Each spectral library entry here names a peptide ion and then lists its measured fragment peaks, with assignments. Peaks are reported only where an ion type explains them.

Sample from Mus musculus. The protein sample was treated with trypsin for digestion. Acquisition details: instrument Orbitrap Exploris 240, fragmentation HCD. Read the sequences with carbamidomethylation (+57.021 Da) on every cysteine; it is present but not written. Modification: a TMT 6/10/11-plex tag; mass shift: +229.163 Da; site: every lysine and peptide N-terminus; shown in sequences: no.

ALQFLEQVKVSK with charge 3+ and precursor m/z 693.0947
```
120.079   30 immonium F,
230.166   100 tag ion,
273.208   11 a1,
301.202   23 b1,
376.269   51 y1,
414.285   18 b2,
463.300   20 y2,
542.341   40 b3,
562.367   20 y3,
573.875   13 y6²⁺,
661.413   8 a4,
689.408   26 b4,
694.934   7 y8²⁺,
758.453   17 b9²⁺,
768.469   14 y9²⁺,
802.490   16 b5,
832.498   11 y10²⁺,
889.038   11 y11²⁺,
919.619   17 y4,
931.531   23 b6,
1059.583   13 b7,
1158.653   9 b8
```
Probability correct: 0.99

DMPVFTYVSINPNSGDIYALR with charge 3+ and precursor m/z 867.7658
```
120.079   50 immonium F,
136.074   100 immonium Y,
175.116   23 y1,
212.100   9 internal NP,
230.167   20 tag ion,
345.191   13 b1,
448.236   8 a2,
471.176   12 internal PNSGD,
476.230   38 b2,
522.294   13 y4,
573.281   17 b3,
635.377   39 y5,
644.352   12 a4,
672.348   91 b4,
791.419   14 a5,
807.422   10 y7,
819.413   47 b5,
894.450   19 y8,
902.449   57 b6-H2O,
920.459   62 b6,
1008.493   12 y9,
1083.516   17 b7,
1105.544   65 y10,
1219.585   22 y11,
1251.606   14 b9-H2O,
1419.697   9 y13
```
Probability correct: 0.99

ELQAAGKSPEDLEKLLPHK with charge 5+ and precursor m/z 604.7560
```
110.070   6 immonium H,
230.166   44 tag ion,
235.115   8 internal PH,
257.167   27 y2²⁺,
305.693   22 y3²⁺,
342.125   6 internal PED,
359.208   12 b1,
376.270   47 y1,
472.290   18 b2,
487.300   9 internal EK,
502.312   5 internal GKS,
513.327   36 y2,
578.850   19 b7²⁺,
600.346   28 b3,
600.383   10 internal LEK,
610.378   100 y3,
622.365   27 b8²⁺,
671.383   25 b4,
713.464   6 internal LEKL,
715.407   7 internal DLEK,
723.460   6 y4,
728.742   59 b14³⁺,
735.410   7 b10²⁺,
742.417   7 b5,
766.437   33 b15³⁺,
792.923   34 b11²⁺,
804.131   11 b16³⁺,
913.984   9 b13²⁺
```
Probability correct: 0.99